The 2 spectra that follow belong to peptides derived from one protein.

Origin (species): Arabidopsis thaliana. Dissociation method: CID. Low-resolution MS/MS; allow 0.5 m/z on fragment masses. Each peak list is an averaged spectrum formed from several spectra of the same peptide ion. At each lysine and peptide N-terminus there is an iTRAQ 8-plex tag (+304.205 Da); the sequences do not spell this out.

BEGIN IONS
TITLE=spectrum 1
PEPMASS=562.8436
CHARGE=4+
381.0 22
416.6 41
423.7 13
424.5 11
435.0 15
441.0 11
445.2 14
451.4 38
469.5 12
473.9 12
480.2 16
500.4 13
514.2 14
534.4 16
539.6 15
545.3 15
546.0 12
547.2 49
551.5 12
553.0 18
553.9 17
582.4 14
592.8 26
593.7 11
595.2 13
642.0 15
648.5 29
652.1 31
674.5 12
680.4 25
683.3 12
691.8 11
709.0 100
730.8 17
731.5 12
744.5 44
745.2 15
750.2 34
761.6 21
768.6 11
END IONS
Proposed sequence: ETLIAGGPFVLPLANK, probability 99%
Fragment ions: 451.4 y1 | 648.5 b3 | 652.1 y9++ | 680.4 y10++ | 709.0 y11++ | 731.5 y4-H2O | 744.5 y12++ | 761.6 b4

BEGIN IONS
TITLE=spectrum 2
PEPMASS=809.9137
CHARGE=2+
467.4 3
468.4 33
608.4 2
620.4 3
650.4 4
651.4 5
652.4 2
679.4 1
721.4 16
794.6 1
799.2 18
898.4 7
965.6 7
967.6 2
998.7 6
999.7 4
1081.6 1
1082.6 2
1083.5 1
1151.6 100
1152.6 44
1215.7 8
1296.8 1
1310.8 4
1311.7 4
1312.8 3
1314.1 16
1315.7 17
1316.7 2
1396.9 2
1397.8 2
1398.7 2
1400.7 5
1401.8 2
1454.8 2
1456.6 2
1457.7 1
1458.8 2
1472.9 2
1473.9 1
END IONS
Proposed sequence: YPSMDLAYAAGR, probability 99%
Fragment ions: 468.4 b1 | 652.4 b3 | 721.4 y7 | 898.4 b5 | 1082.6 b7 | 1151.6 y11 | 1152.6 y11 M+1 | 1316.7 b9

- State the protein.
  1-deoxy-D-xylulose 5-phosphate reductoisomerase, chloroplastic (DXR, Q9XFS9).

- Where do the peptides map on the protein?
  ETLIAGGPFVLPLANK (205-220), YPSMDLAYAAGR (387-398).

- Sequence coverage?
  Residue count: 28 covered of 477 total (6%).